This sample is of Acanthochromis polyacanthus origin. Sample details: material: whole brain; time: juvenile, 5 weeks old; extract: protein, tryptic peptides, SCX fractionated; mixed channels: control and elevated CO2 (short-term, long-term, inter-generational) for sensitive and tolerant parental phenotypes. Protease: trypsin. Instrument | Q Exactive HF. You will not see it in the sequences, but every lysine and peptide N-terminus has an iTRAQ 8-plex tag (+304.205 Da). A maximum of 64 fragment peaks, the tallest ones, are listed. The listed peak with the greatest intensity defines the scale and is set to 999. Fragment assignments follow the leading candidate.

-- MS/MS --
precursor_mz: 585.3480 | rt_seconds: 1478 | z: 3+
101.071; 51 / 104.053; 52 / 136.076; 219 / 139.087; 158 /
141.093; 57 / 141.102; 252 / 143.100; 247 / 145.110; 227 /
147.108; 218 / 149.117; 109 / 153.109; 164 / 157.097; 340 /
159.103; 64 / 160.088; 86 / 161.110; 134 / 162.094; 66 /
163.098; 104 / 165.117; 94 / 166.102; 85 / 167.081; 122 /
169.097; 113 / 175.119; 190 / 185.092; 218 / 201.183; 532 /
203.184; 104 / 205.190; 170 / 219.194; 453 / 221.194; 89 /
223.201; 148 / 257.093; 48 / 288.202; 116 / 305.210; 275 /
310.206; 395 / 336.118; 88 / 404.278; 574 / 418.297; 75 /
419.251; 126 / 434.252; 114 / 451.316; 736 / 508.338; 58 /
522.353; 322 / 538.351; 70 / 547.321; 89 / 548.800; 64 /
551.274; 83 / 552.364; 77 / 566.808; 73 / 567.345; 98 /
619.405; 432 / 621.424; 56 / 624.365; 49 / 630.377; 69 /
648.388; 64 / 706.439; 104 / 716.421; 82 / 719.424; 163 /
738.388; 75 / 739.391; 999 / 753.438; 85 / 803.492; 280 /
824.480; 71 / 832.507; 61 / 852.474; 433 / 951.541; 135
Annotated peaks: {"739.391": "b4", "451.316": "y1", "404.278": "b1", "852.474": "b5", "619.405": "y3", "310.206": "y3(2+)", "157.097": "int(PS-CO)", "522.353": "y2", "803.492": "y5", "305.210": "cleaved tag", "141.102": "int(PA-CO)", "136.076": "Y immonium", "185.092": "int(PS)", "951.541": "b6", "167.081": "int(PS-H2O)", "169.097": "int(PA)", "706.439": "y4", "567.345": "b2", "336.118": "int(YGD)", "824.480": "a5", "624.365": "b3"}
Proposed peptide: VYGDIVPSPAK (99%)
PTMs: only the fixed ones | Molecular formula: C67[13C]14H132N18[15N]2O22 | Theoretical neutral mass: 1753.0235 Da | Cleavages seen: 10 of 10 | Measured neutral mass: 1753.022 Da | Residues whose order the peaks leave open: none